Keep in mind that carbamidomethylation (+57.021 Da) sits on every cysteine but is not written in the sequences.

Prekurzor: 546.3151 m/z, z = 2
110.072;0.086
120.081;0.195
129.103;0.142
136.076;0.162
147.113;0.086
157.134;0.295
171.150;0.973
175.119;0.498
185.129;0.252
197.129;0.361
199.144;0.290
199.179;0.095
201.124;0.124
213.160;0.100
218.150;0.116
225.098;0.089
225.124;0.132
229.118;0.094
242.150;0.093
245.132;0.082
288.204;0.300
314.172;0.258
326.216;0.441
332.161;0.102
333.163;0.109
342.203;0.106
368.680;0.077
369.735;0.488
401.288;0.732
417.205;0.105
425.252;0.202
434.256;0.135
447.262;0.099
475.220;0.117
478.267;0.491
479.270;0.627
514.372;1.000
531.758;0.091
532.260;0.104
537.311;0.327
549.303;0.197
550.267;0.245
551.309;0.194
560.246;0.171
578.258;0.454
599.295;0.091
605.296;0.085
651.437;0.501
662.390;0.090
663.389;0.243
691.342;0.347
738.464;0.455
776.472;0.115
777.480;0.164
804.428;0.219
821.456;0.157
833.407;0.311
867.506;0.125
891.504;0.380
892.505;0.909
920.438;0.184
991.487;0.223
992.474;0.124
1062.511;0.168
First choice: [-17.0265]-QLESHLLLR
How sure: almost certain
Mods: cyclisation to pyroglutamate on the N-terminus
Formula: C49H82N14O14
Calculated mass: 1090.6135 Da
Intensity explained: 45%
Bonds covered: 7 of 8
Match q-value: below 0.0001
Residues whose order the peaks leave open: Q1-L2
Peak identities:
110.072;0.086 = immonium H
120.081;0.195 = none
129.103;0.142 = none
136.076;0.162 = none
147.113;0.086 = none
157.134;0.295 = none
171.150;0.973 = none
175.119;0.498 = y1+
185.129;0.252 = none
197.129;0.361 = a2+
199.144;0.290 = none
199.179;0.095 = none
201.124;0.124 = none
213.160;0.100 = none
218.150;0.116 = none
225.098;0.089 = SH internal
225.124;0.132 = b2+
229.118;0.094 = none
242.150;0.093 = none
245.132;0.082 = none
288.204;0.300 = y2+
314.172;0.258 = none
326.216;0.441 = y5++
332.161;0.102 = none
333.163;0.109 = none
342.203;0.106 = none
368.680;0.077 = none
369.735;0.488 = y6++
401.288;0.732 = y3+
417.205;0.105 = none
425.252;0.202 = y7-H2O++
434.256;0.135 = y7++
447.262;0.099 = none
475.220;0.117 = none
478.267;0.491 = none
479.270;0.627 = none
514.372;1.000 = y4+
531.758;0.091 = none
532.260;0.104 = none
537.311;0.327 = parent-H2O++
549.303;0.197 = none
550.267;0.245 = a5+
551.309;0.194 = none
560.246;0.171 = b5-H2O+
578.258;0.454 = b5+
599.295;0.091 = none
605.296;0.085 = none
651.437;0.501 = y5+
662.390;0.090 = none
663.389;0.243 = none
691.342;0.347 = b6+
738.464;0.455 = y6+
776.472;0.115 = none
777.480;0.164 = none
804.428;0.219 = b7+
821.456;0.157 = none
833.407;0.311 = none
867.506;0.125 = y7+
891.504;0.380 = none
892.505;0.909 = none
920.438;0.184 = none
991.487;0.223 = none
992.474;0.124 = none
1062.511;0.168 = none
Likely interfering peptide: VVDLLAPYAK/2 at m/z 544.82, with y1+ at 147.113, b2+ at 199.144, y2+ at 218.150, b3+ at 314.172, y4+ at 478.267, y5+ at 549.303, y6+ at 662.390

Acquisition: Source species: Moorella thermoacetica ATCC 39073. Experimental condition: strain: ATCC 39073. The enzyme used for digestion was trypsin. Precursors were fragmented using HCD; instrument: Orbitrap Fusion Lumos.